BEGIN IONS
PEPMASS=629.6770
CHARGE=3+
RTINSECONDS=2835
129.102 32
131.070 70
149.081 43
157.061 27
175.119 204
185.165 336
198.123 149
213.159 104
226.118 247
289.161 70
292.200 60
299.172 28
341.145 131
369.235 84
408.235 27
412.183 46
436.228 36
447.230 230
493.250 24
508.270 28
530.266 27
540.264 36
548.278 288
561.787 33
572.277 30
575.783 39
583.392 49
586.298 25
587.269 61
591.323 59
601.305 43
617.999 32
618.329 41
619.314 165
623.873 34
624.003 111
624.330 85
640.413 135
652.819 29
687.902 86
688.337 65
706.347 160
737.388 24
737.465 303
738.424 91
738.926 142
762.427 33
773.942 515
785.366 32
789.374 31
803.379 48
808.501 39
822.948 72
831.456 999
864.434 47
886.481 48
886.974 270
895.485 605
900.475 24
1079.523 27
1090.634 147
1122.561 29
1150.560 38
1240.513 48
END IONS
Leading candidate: PQDATQRPANAPGPVVIR (firm, 99%)
Cleavages seen: 12 of 17 | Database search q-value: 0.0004 | From protein: COP1-interacting protein 7 (AXG93_3544s1010, A0A176VPS5) | Position in protein: 1577-1594 | Species: Marchantia polymorpha | Precursor neutral mass: 1886.009 Da | Peptide ends: one end was not made by the enzyme
Assignments:
y16++: 831.456
y17++: 895.485
y15++: 773.942
int(VI-CO): 185.165
y7+: 737.465
y17-NH3++: 886.974
b2+: 226.118
y1+: 175.119
a2+: 198.123
y11+: 1090.634
y14++ isotope: 738.926
y6+: 640.413
b3+: 341.145
precursor-NH3+++: 624.003
int(VI): 213.159
y14++: 738.424
y13++: 687.902
y7++: 369.235
y16-NH3++: 822.948
y5++: 292.200
y5+: 583.392
y17-H2O++: 886.481
b4+: 412.183
b11++: 575.783
y8+: 808.501
b11+: 1150.560
b10++: 540.264
y12++: 623.873
b13++: 652.819
a11+: 1122.561
b10+: 1079.523

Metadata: This one is from Marchantia polymorpha. Protein cleavage by trypsin. The spectra come from Orbitrap Exploris 480, and fragmentation was by HCD.